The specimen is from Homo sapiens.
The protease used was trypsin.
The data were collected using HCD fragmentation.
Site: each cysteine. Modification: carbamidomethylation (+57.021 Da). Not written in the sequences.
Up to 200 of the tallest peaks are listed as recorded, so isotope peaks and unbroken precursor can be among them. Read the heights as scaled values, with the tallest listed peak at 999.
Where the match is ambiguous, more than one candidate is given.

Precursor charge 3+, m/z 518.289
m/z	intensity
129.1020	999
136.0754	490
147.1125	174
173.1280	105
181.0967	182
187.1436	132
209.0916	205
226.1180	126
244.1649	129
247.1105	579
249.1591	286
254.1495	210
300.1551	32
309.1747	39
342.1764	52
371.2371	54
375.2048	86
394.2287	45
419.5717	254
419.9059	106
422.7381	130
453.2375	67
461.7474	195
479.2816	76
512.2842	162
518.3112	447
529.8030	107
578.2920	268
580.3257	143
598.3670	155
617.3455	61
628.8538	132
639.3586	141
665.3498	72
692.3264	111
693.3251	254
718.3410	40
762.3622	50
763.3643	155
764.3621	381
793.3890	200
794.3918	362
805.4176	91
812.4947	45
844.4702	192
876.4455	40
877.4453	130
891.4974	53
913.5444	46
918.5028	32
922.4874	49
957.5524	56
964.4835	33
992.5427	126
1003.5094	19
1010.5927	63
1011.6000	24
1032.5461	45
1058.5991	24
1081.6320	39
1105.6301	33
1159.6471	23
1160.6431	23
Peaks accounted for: {"247.11": "y2+ +PM", "375.20": "y3+ +K", "617.35": "y5+ +NK", "309.17": "y5++", "394.23": "y7++ +GL", "844.47": "y8+ +G", "422.74": "y8++", "957.55": "y9+ +I", "479.28": "y9++", "1058.60": "y10+ +T", "529.80": "y10++", "1159.65": "y11+ +T", "580.33": "y11++", "628.85": "y12++ +P", "419.57": "y12+++", "226.12": "b2+ +QP", "209.09": "b2-NH3+", "578.29": "b6-H2O+", "805.42": "b9-H2O+", "918.50": "b10-H2O+", "1032.55": "b11-H2O+", "1160.64": "b12-H2O+", "512.28": "prec-H2O+++", "300.16": "int(PTT)", "342.18": "int(GGLN)", "371.24": "int(NKK)", "419.91": "y12+++ isotope"}
Top candidate: QPAPTTIGGLNKKPM (0.99)
Modifications: none
Elemental formula: C68H117N19O20S
Backbone bonds with an ion: 10 of 14
Protein: Microtubule-associated protein 4 (MAP4, P27816)
Taxon: Homo sapiens
Precursor neutral mass: 1551.845 Da